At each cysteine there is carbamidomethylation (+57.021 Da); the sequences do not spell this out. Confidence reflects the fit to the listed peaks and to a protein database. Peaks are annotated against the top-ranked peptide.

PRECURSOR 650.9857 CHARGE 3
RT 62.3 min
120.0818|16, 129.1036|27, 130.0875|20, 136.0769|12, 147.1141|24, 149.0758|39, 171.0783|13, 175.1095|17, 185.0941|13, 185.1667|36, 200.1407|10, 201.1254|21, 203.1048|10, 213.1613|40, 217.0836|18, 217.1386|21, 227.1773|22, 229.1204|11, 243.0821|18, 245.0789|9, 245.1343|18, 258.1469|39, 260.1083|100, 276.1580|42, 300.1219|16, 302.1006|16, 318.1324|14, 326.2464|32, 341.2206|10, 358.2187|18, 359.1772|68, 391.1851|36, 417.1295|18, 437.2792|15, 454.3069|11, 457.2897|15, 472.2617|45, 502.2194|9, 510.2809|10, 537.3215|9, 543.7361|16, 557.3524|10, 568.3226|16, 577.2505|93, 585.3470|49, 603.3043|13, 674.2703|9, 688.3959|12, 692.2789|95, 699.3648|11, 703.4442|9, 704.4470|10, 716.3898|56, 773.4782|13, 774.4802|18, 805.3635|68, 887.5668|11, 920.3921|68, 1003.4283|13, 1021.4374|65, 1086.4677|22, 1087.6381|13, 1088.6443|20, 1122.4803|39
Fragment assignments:
- y1, 147.1141
- y2, 276.1580
- y3, 391.1851
- y5, 577.2505
- y6, 692.2789
- y7, 805.3635
- y8, 920.3921
- y9, 1021.4374
- y10, 1122.4803
- b2, 260.1083
- b3, 359.1772
- b4, 472.2617
- b5, 585.3470
- b6, 716.3898
- y1-H2O, 129.1036
- y1-NH3, 130.0875
- y2-H2O, 258.1469
- y4-H2O, 502.2194
- y6-H2O, 674.2703
- y9-H2O, 1003.4283
- b2-NH3, 243.0821
- b5-NH3, 568.3226
- b6-NH3, 699.3648
- a5, 557.3524
- a6, 688.3959
- TT-CO internal, 175.1095
- TT-H2O internal, 185.0941
- VI-CO internal, 185.1667
- DL-CO internal, 201.1254
- TT internal, 203.1048
- VI internal, 213.1613
- TD internal, 217.0836
- LM-CO internal, 217.1386
- IL internal, 227.1773
- DL internal, 229.1204
- ED internal, 245.0789
- LM internal, 245.1343
- TTD-H2O internal, 300.1219
- DGE internal, 302.1006
- TTD internal, 318.1324
- VIL internal, 326.2464
- QVI internal, 341.2206
- ILM internal, 358.2187
- DGED internal, 417.1295
- QVIL internal, 454.3069
- VILM internal, 457.2897
Putative peptide: MQVILMLTTDLDGEDEK (almost certain, 99%)
Modifications: none
Monoisotopic mass: 1949.9326 Da
Precursor error: +1.4 ppm
Intensity explained: 84%
Neutral mass: 1949.935 Da
Cleavage: one end was not made by the enzyme

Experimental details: Proteolysis was carried out with trypsin. Data were collected with HCD fragmentation on Orbitrap Exploris 480.